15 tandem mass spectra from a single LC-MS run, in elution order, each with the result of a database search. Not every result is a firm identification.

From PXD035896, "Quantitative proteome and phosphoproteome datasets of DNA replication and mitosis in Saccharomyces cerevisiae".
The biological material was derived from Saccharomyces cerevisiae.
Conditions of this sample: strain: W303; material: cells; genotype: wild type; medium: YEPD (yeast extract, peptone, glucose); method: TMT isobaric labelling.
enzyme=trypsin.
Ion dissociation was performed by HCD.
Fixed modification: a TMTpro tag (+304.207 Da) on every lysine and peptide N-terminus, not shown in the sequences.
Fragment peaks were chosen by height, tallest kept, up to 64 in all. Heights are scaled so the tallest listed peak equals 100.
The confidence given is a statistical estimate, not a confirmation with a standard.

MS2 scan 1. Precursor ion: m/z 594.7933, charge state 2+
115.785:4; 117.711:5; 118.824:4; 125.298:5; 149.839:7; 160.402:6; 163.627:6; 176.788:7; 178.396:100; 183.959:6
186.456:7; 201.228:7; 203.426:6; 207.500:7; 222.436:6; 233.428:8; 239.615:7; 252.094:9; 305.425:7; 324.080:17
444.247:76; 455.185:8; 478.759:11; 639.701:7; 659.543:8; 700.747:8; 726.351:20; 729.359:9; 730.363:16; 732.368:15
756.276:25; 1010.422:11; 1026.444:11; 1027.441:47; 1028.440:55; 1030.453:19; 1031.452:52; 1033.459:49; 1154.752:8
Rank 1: not identified

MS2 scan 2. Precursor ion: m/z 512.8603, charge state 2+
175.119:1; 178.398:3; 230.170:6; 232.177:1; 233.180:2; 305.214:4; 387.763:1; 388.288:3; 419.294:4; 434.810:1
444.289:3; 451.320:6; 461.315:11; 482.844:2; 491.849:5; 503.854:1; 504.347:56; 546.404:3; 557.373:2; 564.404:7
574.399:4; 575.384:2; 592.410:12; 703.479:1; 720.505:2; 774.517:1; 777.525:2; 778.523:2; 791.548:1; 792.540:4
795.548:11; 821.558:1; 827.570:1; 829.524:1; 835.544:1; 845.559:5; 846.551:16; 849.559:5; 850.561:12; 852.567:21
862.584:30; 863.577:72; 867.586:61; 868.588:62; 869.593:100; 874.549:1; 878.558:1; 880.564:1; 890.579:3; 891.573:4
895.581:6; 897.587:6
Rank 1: no reliable match

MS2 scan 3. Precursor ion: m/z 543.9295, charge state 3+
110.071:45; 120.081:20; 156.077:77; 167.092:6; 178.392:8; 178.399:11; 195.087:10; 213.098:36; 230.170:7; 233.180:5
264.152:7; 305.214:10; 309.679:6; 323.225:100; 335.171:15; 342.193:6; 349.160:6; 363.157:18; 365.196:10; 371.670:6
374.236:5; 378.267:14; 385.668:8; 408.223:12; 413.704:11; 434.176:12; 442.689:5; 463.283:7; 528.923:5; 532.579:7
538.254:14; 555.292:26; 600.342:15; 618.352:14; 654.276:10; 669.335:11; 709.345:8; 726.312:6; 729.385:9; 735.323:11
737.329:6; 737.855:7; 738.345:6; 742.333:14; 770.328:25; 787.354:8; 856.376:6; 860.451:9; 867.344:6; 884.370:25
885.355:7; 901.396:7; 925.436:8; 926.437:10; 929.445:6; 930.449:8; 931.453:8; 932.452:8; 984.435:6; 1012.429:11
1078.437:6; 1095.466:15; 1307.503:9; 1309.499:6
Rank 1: unidentified

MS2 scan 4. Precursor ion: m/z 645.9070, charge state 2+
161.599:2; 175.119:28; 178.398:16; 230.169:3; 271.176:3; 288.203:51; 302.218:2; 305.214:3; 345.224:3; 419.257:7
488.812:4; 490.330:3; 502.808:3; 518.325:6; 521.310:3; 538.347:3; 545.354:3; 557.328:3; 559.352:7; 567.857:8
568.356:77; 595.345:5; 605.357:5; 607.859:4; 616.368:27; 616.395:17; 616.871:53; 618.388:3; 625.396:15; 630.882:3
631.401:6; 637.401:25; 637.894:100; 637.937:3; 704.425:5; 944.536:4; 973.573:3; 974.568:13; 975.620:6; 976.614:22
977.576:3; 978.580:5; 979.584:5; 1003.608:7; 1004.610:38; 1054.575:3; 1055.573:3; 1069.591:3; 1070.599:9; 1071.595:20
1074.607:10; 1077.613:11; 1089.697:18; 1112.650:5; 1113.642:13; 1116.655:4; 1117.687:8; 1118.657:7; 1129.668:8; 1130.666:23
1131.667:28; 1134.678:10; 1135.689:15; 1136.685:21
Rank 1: unassigned

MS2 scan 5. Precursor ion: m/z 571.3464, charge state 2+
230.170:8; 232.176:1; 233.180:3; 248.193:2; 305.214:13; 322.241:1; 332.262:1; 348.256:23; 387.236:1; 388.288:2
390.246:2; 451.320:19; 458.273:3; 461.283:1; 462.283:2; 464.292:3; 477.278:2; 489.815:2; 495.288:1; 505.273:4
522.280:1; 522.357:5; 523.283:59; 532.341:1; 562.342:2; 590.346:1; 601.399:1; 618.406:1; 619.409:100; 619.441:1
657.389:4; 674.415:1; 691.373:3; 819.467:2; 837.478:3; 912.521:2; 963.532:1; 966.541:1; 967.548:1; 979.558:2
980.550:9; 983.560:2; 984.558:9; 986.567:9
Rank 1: unidentified

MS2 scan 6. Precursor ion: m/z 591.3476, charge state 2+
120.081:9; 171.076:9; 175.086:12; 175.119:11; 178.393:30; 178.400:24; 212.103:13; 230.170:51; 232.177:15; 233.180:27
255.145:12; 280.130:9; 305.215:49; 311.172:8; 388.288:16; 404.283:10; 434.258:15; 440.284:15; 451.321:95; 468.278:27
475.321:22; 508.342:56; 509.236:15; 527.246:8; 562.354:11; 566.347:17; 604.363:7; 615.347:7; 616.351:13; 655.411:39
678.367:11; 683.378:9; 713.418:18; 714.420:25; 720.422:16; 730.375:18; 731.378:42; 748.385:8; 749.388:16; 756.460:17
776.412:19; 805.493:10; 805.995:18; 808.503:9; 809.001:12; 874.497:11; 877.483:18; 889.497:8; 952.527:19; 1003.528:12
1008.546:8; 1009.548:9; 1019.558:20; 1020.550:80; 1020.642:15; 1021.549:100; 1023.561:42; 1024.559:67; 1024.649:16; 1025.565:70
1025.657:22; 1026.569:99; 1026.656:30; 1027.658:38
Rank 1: no reliable match

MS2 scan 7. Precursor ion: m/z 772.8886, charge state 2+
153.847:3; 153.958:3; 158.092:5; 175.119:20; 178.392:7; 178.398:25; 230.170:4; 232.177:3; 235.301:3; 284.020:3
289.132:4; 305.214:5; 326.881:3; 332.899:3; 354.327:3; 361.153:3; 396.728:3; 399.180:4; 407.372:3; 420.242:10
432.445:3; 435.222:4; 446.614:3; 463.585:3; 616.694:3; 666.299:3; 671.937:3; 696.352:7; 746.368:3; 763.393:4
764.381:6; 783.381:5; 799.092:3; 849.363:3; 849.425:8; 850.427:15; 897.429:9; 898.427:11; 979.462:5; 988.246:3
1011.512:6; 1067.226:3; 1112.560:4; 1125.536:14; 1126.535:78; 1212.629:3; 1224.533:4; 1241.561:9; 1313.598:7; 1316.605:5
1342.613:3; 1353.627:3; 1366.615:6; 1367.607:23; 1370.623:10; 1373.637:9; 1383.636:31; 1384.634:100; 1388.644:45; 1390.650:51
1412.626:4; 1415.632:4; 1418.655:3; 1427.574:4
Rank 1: DFESNLTQMR
Confidence: 0.65
Assigned peaks: y1 175.119, y9 1125.536, b1 420.242, b5 897.429, y7 849.425, b3 696.352, precursor-NH3++ 764.381, b4 783.381, y1-NH3 158.092, cleaved tag 305.214, y2-NH3 289.132, b9-NH3 1353.627

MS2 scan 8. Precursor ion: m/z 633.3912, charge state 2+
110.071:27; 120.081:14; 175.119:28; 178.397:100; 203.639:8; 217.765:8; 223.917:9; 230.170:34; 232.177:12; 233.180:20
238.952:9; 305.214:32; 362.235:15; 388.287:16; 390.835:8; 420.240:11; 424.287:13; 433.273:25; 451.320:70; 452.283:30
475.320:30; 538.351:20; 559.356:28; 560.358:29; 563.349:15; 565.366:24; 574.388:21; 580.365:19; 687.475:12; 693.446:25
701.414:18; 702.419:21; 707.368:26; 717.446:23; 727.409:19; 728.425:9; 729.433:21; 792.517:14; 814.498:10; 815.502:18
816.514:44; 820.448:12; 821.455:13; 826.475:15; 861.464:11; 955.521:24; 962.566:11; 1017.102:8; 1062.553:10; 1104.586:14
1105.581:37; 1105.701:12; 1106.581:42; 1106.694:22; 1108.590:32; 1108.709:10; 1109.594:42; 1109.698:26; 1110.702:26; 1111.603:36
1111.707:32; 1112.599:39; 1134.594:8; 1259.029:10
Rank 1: none found

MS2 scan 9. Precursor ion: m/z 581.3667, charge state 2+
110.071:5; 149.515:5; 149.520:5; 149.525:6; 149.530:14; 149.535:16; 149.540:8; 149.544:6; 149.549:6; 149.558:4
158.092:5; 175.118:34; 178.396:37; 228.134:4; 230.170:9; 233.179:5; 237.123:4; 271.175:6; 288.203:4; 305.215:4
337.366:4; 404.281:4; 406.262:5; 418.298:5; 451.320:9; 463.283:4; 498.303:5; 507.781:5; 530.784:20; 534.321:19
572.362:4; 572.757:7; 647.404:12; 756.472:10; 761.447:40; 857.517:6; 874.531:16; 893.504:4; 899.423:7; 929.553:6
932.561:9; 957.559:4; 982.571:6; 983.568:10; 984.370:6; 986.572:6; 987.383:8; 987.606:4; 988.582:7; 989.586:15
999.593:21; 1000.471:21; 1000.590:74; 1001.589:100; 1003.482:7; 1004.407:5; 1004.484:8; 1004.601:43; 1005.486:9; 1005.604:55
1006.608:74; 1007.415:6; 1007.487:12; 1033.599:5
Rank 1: TGALNLLR
Confidence: 0.95
Assigned peaks: b5 761.447, y1 175.118, b3 534.321, b6 874.531, b4 647.404, y7 756.472, y2-NH3 271.175, b1 406.262, y4-NH3 498.303, y1-NH3 158.092, b2 463.283, cleaved tag 305.215, y2 288.203, b7 987.606, precursor-H2O++ 572.362

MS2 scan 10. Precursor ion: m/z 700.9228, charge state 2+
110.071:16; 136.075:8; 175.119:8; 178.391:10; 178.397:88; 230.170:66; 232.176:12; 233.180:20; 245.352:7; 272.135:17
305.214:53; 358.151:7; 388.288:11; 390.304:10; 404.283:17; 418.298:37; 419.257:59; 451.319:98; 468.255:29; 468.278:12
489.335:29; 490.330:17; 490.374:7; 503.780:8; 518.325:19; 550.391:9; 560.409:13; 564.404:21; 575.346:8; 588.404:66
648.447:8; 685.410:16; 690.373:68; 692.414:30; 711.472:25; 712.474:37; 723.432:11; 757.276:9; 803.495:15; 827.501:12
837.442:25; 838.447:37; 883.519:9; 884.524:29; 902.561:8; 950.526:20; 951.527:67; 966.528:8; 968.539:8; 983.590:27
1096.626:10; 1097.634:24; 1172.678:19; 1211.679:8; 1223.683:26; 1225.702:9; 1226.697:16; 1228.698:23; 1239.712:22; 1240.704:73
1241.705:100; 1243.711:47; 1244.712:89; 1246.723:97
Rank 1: NVGDFIK
Confidence: 0.80
Assigned peaks: y1 451.319, b4 690.373, b1 419.257, cleaved tag 305.214, precursor-NH3++ 692.414, b5 837.442, y3 711.472, y2 564.404, b6 950.526, b2 518.325, a2 490.330, y5 883.519, b3 575.346

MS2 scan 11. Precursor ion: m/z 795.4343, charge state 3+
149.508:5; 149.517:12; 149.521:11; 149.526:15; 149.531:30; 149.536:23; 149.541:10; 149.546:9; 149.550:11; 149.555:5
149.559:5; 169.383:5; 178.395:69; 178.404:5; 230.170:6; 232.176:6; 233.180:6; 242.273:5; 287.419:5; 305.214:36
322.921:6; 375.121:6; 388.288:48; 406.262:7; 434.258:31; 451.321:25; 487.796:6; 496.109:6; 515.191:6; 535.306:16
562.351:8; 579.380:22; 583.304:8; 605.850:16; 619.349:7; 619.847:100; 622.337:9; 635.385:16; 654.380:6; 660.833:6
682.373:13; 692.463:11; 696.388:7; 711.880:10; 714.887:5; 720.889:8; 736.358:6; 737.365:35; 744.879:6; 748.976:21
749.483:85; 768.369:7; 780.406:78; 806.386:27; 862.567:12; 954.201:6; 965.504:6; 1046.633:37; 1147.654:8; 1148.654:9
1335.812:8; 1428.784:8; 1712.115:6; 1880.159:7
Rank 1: no peptide assigned

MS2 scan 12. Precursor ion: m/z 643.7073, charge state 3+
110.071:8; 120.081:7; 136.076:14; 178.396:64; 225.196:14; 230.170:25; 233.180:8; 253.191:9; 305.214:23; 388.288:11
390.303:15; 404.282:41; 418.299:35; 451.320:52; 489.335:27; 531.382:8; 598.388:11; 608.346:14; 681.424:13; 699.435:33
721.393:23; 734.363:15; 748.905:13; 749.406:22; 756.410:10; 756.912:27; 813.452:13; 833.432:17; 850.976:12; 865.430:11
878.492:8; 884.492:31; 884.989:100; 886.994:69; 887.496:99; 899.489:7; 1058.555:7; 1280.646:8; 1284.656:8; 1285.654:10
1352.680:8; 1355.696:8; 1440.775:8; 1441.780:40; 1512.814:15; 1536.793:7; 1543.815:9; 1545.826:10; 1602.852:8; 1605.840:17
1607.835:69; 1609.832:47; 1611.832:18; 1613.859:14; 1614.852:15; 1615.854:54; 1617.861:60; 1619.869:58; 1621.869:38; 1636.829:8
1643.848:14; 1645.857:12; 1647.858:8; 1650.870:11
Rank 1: unidentified

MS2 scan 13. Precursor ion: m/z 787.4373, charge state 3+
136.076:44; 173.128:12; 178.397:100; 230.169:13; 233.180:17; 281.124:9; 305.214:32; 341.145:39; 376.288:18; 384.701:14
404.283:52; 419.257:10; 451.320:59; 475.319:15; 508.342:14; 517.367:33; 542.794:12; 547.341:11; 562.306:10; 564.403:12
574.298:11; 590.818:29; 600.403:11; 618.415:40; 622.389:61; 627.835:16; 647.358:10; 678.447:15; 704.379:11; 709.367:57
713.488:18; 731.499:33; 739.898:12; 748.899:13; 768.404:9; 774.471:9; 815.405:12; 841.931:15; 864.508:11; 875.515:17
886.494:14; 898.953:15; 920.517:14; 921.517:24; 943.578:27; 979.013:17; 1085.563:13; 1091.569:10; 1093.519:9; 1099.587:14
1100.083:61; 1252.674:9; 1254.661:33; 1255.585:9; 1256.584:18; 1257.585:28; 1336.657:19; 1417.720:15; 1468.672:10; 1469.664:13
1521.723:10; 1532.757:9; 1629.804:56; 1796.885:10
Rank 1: not identified

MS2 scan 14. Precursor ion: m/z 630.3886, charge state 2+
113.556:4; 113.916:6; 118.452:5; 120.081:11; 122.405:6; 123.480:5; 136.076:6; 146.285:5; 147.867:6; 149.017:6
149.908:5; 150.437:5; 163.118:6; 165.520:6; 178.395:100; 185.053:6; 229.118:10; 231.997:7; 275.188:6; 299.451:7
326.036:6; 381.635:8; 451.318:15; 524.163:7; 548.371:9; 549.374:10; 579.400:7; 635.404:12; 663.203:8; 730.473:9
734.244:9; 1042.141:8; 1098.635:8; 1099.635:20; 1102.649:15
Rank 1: no reliable match

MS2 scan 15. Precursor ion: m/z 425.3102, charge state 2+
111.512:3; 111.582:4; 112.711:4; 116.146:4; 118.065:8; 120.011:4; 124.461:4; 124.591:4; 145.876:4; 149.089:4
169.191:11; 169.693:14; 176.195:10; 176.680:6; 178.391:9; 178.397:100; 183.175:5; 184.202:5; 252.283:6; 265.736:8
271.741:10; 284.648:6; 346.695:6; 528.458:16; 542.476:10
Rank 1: no reliable match